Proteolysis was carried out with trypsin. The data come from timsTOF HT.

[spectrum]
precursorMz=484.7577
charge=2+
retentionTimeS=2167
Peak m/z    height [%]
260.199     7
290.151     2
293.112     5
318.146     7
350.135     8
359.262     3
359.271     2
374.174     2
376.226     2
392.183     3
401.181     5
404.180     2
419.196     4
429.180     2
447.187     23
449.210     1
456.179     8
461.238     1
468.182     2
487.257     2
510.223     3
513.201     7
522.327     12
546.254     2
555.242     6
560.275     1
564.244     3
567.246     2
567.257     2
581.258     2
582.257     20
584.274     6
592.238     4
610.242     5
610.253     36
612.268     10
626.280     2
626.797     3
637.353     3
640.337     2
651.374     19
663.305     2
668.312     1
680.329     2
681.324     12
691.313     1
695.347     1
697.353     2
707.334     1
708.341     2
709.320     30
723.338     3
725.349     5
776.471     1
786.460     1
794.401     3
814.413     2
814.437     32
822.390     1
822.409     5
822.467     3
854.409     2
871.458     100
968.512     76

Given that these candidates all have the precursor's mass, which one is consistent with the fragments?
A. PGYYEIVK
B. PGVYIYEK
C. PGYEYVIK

Selected: C, PGYEYVIK.

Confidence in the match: highly likely, 85%
Not ruled out: PGYEYVLK, less likely, 10%
Identified fragments for the first candidate:
  871.458 y7
  968.512 precursor
  610.253 b5
  814.437 y6
  709.320 b6
  447.187 b4
  582.257 a5
  651.374 y5
  522.327 y4
  681.324 a6
  350.135 int GYE
  456.179 int YEY
  513.201 int GYEY
  318.146 b3
  260.199 y2
  555.242 int YEYV
  293.112 int YE
  822.409 b7
  419.196 a4
  592.238 b5-H2O
  392.183 int EYV
  359.262 y3
  290.151 a3
  429.180 b4-H2O
  374.174 int EYV-H2O
  376.226 int YVI
  691.313 b6-H2O